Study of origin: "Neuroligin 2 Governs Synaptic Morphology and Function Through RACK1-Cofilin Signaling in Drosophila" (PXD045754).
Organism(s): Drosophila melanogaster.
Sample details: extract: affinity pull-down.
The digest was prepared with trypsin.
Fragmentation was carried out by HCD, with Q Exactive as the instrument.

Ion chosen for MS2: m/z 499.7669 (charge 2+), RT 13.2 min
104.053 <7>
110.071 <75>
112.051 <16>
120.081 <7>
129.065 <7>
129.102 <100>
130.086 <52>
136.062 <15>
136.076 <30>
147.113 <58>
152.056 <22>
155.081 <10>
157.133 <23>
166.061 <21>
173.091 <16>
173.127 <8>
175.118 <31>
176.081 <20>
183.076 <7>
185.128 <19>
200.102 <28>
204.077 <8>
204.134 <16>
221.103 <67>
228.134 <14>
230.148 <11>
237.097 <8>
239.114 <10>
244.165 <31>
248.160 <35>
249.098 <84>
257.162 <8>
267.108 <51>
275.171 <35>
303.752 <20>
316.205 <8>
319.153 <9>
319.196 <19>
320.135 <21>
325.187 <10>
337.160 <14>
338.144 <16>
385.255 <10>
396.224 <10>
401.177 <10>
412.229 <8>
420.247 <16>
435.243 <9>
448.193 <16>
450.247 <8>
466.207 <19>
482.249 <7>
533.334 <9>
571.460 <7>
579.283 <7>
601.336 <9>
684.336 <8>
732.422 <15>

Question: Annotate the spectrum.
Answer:
y1-H2O	129.102
b2-H2O	249.098
imm H	110.071
y1	147.113
y1-NH3	130.086
b2	267.108
y2	248.160
internal-AQ	200.102
b3-H2O	320.135
y3	319.196
b4	466.207
b4-H2O	448.193
y4	420.247
b3	338.144
internal-TA	173.091
y7	732.422
internal-HAQ	337.160
y2-H2O	230.148
internal-TA-H2O	155.081
a2	239.114
y5	533.334
y8++	435.243
internal-HAQL	450.247
b5	579.283

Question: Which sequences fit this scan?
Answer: {"EHAQLTATK": "99%"}